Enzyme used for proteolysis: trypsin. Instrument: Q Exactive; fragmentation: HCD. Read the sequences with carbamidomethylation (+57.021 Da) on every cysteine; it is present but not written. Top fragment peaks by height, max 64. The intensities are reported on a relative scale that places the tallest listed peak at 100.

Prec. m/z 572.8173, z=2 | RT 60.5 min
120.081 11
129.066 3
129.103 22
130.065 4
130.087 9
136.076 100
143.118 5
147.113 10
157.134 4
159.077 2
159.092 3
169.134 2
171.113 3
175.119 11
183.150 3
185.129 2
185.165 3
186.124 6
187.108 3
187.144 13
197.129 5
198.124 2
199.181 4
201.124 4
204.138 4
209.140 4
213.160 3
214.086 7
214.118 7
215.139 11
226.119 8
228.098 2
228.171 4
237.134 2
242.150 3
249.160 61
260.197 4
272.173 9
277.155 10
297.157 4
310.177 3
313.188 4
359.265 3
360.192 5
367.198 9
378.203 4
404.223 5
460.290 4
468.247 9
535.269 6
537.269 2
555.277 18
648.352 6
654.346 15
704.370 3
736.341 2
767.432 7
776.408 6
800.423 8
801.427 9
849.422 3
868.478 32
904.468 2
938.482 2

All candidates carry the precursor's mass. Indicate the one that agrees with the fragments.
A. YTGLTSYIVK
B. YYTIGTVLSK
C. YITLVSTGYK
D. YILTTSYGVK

Option C. Matched b and y ions by option: 2 for A, 1 for B, 10 for C and 5 for D.

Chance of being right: 99%
Interpreted peaks: y1 147.113, y2 310.177, y3 367.198, y4 468.247, y5 555.277, y6 654.346, y7 767.432, y8 868.478, b2 277.155, b3 378.203, y1-H2O 129.103, y1-NH3 130.087, y5-H2O 537.269, b3-H2O 360.192, a2 249.160, internal-TG 159.077, internal-LV-CO 185.165, internal-VS 187.108, internal-IT-CO 187.144, internal-IT-H2O 197.129, internal-LV 213.160, internal-IT 215.139, imm(Y) 136.076